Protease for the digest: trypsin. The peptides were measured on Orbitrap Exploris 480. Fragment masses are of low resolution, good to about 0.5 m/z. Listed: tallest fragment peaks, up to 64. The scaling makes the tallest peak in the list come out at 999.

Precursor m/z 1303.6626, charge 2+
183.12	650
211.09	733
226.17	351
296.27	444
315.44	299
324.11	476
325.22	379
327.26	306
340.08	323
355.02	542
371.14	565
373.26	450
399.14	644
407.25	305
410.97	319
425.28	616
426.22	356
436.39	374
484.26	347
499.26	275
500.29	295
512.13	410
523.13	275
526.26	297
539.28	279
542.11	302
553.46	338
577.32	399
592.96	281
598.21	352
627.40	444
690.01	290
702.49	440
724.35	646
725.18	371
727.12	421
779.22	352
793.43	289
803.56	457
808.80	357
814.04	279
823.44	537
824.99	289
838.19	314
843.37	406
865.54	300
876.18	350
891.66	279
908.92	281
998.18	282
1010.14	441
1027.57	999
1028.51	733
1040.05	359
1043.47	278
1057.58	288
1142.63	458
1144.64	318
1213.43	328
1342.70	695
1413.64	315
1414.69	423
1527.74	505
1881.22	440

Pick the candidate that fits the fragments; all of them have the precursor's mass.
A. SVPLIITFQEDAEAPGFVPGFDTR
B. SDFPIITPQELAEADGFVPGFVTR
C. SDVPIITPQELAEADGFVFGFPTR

C
b and y ions that find a matching peak: 1 for A, 0 for B and 12 for C.

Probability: 0.99
Annotated peaks:
| m/z | ion |
|---|---|
| 373.26 | y3 |
| 399.14 | b4 |
| 484.26 | a5 |
| 577.32 | y5 |
| 724.35 | y6 |
| 725.18 | y6 iso1 |
| 823.44 | y7 or b8 |
| 1027.57 | y9 |
| 1028.51 | y9 iso1 |
| 1142.63 | y10 |
| 1342.70 | y12 |
| 1413.64 | y13 |